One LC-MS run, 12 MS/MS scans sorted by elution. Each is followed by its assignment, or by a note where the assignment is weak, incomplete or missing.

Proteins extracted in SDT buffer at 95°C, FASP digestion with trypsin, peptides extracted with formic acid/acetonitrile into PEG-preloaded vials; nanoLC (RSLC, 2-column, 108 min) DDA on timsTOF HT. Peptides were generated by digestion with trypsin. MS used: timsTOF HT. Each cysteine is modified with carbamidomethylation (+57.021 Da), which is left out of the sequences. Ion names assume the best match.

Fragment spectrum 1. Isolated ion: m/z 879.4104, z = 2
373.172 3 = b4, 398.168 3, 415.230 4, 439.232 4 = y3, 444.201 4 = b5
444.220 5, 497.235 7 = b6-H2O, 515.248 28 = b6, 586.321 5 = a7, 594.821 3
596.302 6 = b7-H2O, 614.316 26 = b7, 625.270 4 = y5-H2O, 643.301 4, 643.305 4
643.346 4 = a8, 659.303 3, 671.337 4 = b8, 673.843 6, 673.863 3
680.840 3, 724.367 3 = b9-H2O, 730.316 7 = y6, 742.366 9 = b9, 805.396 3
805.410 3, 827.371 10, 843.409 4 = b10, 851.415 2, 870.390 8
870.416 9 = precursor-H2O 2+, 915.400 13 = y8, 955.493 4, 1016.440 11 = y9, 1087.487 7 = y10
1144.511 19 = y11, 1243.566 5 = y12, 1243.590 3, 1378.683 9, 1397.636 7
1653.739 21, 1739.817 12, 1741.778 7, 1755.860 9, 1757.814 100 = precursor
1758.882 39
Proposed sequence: ADVSAAVGATGQSGM(+15.99)TYR
Match probability: 0.99
Next best: none
Elemental formula: C71H116N22O28S
Precursor mass error: +0.7 ppm
Intensity explained: 62%
Order taken from the database: A1-S4, G11-Q12, S13-M15, T16-R18

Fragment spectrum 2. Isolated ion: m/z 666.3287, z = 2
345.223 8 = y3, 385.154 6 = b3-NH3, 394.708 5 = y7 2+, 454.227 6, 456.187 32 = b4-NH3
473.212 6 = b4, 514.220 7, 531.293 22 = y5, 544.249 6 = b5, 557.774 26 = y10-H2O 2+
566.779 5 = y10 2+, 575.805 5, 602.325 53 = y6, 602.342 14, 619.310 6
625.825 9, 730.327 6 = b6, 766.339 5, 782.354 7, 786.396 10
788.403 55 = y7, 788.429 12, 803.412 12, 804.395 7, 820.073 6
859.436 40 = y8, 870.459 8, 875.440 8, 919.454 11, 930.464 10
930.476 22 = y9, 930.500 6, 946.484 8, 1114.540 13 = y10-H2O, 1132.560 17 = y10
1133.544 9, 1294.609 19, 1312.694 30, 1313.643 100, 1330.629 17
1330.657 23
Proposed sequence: QAW(+15.99)AAWAGEIGR
Match probability: 0.75
Next best: none

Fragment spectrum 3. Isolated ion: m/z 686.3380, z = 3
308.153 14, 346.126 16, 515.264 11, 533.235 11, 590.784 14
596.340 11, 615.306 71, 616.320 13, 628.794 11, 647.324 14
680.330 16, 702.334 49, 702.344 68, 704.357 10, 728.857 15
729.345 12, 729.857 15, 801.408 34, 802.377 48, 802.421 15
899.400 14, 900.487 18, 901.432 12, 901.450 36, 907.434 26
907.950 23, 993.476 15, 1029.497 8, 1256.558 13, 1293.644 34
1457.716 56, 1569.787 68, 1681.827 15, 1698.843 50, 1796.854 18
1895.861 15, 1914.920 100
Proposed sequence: unassigned

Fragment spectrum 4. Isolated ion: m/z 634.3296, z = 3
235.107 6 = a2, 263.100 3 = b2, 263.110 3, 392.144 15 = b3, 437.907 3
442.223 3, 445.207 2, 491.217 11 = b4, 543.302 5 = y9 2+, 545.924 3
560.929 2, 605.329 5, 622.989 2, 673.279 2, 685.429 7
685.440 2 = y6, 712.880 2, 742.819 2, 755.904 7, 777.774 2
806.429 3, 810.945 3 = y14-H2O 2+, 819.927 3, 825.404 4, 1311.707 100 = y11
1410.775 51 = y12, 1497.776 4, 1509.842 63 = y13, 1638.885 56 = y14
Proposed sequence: DFEVVPEERN(+0.98)GLQVLR
Match probability: 0.85
Next best: none
Elemental formula: C83H133N23O28
Precursor mass error: -1.1 ppm
Intensity explained: 84%
Order taken from the database: D1-F2, P6-E7, E8-N10, G11-R16

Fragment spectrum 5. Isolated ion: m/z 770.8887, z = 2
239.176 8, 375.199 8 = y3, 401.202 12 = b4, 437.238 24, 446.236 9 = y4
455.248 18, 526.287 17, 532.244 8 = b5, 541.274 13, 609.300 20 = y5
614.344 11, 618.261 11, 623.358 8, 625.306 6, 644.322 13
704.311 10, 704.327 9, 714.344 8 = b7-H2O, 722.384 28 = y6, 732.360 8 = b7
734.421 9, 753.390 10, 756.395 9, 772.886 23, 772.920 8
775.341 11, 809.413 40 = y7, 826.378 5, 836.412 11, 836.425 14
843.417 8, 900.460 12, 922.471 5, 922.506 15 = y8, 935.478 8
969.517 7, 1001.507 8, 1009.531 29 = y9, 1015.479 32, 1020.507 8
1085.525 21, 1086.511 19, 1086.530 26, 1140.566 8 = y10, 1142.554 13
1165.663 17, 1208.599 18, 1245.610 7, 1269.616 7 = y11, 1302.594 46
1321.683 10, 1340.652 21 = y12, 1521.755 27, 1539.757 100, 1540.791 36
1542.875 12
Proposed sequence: SIAEMSLSLYAAER
Match probability: 0.99
Next best: none
Elemental formula: C66H109N17O23S
Precursor mass error: +1.7 ppm
Intensity explained: 24%
Order taken from the database: S1-I2, A12-R14

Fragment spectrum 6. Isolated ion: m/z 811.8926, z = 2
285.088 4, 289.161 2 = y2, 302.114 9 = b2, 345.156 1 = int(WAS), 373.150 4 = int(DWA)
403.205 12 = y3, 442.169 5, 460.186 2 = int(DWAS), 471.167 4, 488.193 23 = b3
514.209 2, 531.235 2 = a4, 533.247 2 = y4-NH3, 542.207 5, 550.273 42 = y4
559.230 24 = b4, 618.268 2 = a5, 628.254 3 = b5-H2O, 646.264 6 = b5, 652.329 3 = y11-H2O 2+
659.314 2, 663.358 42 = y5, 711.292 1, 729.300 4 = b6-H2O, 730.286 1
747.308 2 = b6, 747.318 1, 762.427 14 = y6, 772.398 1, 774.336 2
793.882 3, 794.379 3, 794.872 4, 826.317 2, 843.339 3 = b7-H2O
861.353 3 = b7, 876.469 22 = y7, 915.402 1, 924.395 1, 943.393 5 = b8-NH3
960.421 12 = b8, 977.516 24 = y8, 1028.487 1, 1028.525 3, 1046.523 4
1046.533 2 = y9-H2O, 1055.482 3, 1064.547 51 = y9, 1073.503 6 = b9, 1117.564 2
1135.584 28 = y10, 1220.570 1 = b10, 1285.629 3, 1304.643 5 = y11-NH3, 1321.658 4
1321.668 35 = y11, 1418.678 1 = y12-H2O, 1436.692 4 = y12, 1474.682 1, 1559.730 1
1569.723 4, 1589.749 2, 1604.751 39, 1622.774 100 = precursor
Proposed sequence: WDWASTNVIFNNR
Match probability: 0.99
Next best: none
Elemental formula: C74H103N21O21
Precursor mass error: +4.3 ppm
Intensity explained: 82%
Order taken from the database: N12-R13

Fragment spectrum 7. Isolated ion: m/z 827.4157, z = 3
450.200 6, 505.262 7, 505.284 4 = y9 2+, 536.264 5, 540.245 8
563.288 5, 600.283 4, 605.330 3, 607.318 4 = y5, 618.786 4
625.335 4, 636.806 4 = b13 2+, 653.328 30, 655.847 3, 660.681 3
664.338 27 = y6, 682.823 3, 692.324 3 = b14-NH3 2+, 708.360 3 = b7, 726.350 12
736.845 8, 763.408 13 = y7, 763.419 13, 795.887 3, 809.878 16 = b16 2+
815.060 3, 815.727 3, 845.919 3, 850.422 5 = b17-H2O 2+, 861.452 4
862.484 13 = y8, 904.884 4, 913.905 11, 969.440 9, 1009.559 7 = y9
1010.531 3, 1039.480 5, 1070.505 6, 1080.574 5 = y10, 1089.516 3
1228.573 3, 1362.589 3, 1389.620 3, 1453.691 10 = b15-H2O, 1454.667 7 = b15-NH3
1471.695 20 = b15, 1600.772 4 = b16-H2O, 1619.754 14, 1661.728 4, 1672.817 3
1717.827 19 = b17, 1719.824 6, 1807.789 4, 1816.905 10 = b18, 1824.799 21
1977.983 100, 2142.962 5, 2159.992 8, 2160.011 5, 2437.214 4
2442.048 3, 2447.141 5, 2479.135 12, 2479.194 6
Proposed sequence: HIGTEIGTGMSTSQAFVVGDFLGR
Match probability: 0.90
Next best: none
Elemental formula: C108H170N30O35S
Precursor mass error: +3.5 ppm
Intensity explained: 31%
Order taken from the database: H1-G7, T8-S13, D20-R24

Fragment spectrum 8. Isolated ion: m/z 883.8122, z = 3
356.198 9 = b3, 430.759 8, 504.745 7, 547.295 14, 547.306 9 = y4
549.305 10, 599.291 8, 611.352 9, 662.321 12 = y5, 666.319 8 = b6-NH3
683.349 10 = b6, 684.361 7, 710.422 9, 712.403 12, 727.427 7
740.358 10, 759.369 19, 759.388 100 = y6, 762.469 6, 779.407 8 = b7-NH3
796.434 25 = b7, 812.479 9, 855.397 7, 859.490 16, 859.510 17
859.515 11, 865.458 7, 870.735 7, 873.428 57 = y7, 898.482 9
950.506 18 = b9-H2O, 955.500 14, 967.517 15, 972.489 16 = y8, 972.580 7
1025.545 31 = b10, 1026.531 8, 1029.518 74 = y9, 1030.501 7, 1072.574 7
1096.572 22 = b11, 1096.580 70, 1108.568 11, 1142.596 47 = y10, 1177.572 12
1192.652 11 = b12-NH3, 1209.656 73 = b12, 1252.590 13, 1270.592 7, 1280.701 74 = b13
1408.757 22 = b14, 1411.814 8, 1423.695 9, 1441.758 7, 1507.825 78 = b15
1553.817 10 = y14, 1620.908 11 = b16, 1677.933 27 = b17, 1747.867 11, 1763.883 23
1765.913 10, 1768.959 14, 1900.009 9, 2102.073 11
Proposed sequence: QNIQAQLTAGAIAQVIGVNPN(+0.98)QIMR
Match probability: 0.95
Next best: none
Elemental formula: C113H193N35O36S
Precursor mass error: +3.0 ppm
Intensity explained: 61%
Order taken from the database: Q1-I3, Q4-Q6, T8-G10, Q22-R25

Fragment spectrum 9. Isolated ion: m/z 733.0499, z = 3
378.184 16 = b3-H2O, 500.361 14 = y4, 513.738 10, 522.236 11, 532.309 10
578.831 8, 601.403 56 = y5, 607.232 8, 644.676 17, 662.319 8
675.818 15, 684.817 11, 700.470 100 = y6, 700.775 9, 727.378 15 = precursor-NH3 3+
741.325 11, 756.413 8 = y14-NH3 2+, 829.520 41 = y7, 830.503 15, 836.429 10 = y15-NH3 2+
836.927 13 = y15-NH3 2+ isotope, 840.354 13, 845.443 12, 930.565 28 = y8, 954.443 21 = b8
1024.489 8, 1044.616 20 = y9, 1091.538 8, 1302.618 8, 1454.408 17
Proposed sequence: FTFICN(+0.98)GLAQNTEVTVLLR
Match probability: 0.90
Next best: none
Elemental formula: C98H157N25O30S
Precursor mass error: +1.4 ppm
Intensity explained: 63%
Order taken from the database: F1-L8, A9-Q10, V16-R19

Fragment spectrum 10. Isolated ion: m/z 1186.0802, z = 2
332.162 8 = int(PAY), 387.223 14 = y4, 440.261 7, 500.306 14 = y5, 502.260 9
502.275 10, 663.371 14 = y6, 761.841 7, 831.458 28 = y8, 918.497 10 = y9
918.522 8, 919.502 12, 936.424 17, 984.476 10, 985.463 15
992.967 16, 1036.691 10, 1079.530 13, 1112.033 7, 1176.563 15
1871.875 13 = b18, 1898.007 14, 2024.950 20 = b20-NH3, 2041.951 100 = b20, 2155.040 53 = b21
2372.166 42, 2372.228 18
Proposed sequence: FAVGDGTQDTFNLSSPAYIGLPT
Match probability: 0.90
Next best: none
Elemental formula: C107H159N25O36
Precursor mass error: +3.3 ppm
Intensity explained: 54%
Order taken from the database: F1-S14, P16-A17, P22-T23

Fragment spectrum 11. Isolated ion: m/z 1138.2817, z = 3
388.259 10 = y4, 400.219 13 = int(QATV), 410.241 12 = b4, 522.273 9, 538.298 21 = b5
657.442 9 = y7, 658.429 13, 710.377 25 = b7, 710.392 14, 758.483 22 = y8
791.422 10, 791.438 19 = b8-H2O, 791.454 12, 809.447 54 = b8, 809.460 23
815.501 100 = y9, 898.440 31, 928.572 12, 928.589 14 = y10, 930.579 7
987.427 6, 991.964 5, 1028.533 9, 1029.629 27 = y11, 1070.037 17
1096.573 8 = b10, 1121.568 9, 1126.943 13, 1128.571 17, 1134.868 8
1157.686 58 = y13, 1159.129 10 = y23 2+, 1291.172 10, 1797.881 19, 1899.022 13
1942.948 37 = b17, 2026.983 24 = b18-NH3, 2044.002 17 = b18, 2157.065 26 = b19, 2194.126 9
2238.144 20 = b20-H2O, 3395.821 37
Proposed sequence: PQLAQATVTWNQNTNQFTLVGATIGTGVLAVAK
Match probability: 0.90
Next best: none
Elemental formula: C152H246N42O47
Precursor mass error: +2.4 ppm
Intensity explained: 63%
Order taken from the database: P1-A4, A6-T7, T9-W10, N11-F17, G21-A22, G27-L29, A30-K33

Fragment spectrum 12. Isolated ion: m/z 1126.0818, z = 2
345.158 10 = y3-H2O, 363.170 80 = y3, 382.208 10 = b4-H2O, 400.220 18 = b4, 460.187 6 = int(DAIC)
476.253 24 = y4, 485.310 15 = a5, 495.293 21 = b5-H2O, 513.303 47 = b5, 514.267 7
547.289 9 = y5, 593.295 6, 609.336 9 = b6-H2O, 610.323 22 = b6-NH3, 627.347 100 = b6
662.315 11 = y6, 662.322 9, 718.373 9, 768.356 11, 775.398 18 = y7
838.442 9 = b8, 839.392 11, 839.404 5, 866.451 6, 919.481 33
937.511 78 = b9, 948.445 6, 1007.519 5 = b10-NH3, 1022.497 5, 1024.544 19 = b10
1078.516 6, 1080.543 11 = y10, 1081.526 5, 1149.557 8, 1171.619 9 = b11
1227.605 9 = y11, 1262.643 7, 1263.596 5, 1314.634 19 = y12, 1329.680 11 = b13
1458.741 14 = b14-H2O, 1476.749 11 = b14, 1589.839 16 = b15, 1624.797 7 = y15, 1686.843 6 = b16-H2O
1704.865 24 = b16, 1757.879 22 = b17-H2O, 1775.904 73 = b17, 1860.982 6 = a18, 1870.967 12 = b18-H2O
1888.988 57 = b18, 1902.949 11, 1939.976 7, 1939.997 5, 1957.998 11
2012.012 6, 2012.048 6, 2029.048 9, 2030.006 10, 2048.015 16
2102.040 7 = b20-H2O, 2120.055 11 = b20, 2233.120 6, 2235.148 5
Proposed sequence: IANTINPNVSFGTFLDAICAL
Match probability: 0.99
Next best: none
Elemental formula: C101H159N25O31S
Precursor mass error: +6.0 ppm
Intensity explained: 78%
Order taken from the database: I1-T4, P7-N8, G12-T13, C19-A20